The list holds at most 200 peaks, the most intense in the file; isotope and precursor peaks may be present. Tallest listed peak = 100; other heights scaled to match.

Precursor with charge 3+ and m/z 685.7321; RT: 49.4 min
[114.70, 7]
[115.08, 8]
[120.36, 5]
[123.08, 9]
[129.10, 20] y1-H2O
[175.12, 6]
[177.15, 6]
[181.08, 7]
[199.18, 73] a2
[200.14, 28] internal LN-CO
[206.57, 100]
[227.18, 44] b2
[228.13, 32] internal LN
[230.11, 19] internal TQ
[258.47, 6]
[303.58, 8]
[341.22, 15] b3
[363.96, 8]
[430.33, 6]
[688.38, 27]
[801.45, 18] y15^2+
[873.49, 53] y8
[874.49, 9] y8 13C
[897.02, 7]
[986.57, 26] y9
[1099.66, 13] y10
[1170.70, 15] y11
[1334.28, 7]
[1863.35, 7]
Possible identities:
#1 ILNITQMAALLGQQSIRGK | 90%
PTMs: none
Formula: C89H159N27O26S
Theoretical neutral mass: 2054.1670 Da
Explained intensity: 62%
Backbone bonds with an ion: 7 of 18
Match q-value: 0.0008
Order not fixed by the main ion series: T5-A8, G12-K19

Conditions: The sample was obtained from Pyrococcus furiosus. Sample details: material: His-tag affinity eluate from cell lysate; genotype: His-tagged rpoD (RNA polymerase subunit D); treatment: pulldown bait: His-tagged RNA polymerase; time: 12 hours growth; medium: half-strength SME with yeast extract, peptone, pyruvate; setting: 95 °C, anaerobic. The protease here was trypsin. Instrument = Q Exactive HF.